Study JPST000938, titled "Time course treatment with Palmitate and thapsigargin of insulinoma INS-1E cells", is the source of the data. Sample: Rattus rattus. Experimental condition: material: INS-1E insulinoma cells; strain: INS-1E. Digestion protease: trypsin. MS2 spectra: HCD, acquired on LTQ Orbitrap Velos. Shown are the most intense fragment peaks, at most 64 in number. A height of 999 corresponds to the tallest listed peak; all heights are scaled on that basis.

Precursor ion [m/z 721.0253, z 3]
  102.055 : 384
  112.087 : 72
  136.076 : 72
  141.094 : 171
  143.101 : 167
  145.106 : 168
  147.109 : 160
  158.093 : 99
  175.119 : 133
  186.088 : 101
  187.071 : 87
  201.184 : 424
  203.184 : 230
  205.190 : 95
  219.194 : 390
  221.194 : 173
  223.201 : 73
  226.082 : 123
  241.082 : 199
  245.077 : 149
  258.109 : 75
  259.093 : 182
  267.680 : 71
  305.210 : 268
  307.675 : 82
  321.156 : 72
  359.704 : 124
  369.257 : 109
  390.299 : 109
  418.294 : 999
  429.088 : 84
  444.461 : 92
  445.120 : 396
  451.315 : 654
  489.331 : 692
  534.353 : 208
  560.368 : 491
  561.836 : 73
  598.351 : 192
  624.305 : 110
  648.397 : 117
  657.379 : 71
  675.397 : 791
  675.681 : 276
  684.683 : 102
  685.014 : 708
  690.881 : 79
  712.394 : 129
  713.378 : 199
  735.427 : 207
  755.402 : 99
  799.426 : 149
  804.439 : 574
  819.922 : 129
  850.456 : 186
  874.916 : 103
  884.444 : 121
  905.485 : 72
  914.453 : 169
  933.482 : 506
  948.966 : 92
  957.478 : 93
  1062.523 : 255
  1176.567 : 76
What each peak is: imm E at 102.055, internal-NA-CO at 158.093, internal-NA at 186.088, internal-AD at 187.071, internal-EE-H2O at 241.082, internal-DE at 245.077, internal-AAD at 258.109, internal-EE at 259.093, intact tag at 305.210, a1 at 390.299, b1 at 418.294, y1 at 451.315, b2 at 489.331, y2-CH4SO at 534.353, b3 at 560.368, y2 at 598.351, y3-CH4SO at 648.397, b4-H2O at 657.379, b4 at 675.397, y3 at 712.394, y4-CH4SO at 735.427, y4 at 799.426, b5 at 804.439, y5-CH4SO at 850.456, a6 at 905.485, y5 at 914.453, b6 at 933.482, b7 at 1062.523, b8 at 1176.567
Ranked matches:
1. [+304.2054]-LAADEEENADSNM[+15.9949]K[+304.2054] (99%)
Calculated mass: 2160.0466 Da; Bond coverage: 13 of 13; Source protein: Transferrin receptor protein 1 (Tfrc, Q99376); Protein positions: 40-53